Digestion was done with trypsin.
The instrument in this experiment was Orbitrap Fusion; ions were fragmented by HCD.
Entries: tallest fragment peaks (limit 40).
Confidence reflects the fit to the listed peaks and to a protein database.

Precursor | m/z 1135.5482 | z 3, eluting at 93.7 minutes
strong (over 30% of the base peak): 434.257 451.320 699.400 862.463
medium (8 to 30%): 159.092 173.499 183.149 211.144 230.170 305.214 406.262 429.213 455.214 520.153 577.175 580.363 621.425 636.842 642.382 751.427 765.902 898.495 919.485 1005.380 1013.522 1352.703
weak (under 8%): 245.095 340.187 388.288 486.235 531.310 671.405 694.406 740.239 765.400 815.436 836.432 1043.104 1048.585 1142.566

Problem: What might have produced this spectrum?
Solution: [TMTpro]-EPPAYGPM[Oxidation]C[Carbamidomethyl]DILWSDPLEDFGNEK[TMTpro], probability 98%

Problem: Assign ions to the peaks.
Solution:
- 159.092: imm. W
- 183.149: int. PL-CO
- 211.144: int. PL
- 245.095: int. PM[Oxidation]
- 305.214: whole tag
- 340.187: int. PLE
- 406.262: a1
- 429.213: int. PPAY
- 434.257: b1
- 451.320: y1
- 455.214: int. DPLE
- 486.235: int. PPAYG
- 520.153: int. PM[Oxidation]C[Carbamidomethyl]D
- 531.310: b2
- 580.363: y2
- 671.405: a4
- 694.406: y3
- 699.400: b4
- 751.427: y4
- 862.463: b5
- 898.495: y5
- 919.485: b6
- 1013.522: y6
- 1142.566: y7
- 1352.703: y9

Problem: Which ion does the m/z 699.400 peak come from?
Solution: The peak at m/z 699.400 comes from b4, that is, the first 4 residues (EPPA), charge 1+.

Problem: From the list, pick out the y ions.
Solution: y1, y2, y3, y4, y5, y6, y7 and y9.

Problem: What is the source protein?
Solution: Protein phosphatase 3 catalytic subunit alpha (Ppp3ca, P63329), residues 220 to 243.